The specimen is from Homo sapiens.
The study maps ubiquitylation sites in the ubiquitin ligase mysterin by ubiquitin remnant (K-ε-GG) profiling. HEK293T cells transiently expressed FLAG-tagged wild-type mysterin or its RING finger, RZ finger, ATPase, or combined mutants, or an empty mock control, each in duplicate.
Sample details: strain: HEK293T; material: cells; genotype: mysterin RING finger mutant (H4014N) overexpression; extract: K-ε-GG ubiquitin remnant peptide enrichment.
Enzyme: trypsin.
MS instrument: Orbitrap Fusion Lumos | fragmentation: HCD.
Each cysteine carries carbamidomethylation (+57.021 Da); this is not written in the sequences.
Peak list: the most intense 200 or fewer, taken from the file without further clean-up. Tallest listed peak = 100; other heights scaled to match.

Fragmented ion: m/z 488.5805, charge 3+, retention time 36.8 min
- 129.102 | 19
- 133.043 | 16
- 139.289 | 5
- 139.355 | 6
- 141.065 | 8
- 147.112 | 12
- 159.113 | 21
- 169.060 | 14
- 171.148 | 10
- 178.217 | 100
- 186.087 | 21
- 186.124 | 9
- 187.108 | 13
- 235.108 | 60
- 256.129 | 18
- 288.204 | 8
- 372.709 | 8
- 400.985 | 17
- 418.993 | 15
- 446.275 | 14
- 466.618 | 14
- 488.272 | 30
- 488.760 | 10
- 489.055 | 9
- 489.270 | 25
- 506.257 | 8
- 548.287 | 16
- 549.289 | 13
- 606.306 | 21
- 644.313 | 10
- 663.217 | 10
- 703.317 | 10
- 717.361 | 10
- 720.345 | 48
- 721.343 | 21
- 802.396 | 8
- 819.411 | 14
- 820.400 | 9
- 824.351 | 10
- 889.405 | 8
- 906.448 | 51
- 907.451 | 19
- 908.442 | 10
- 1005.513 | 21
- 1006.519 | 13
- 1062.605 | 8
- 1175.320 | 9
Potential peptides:
- ANSSVVSVNCK[GG]GK, confident
Modified residues: a diglycine remnant of ubiquitin on K11; Chemical formula: C58H102N20O22S; Cleavages seen: 8 of 12; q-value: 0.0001; Protein match: Protein O-GlcNAcase (OGA, O60502); Taxon: Homo sapiens; Precursor neutral mass: 1462.720 Da; Order not shown by the fragments: A1-N2, S3-V5, K11-G12
What each peak is:
y1	147.112
y3	446.275
y4	606.306
y5	720.345
y6	819.411
y7	906.448
y8	1005.513
b2	186.087
y1-18	129.102
y2-18	186.124
y2-17	187.108
y5-17	703.317
y6-17	802.396
y7-17	889.405
b2-17	169.060
imm C(cam)	133.043
y5 isotope	721.343
y7 isotope	907.451
y8 isotope	1006.519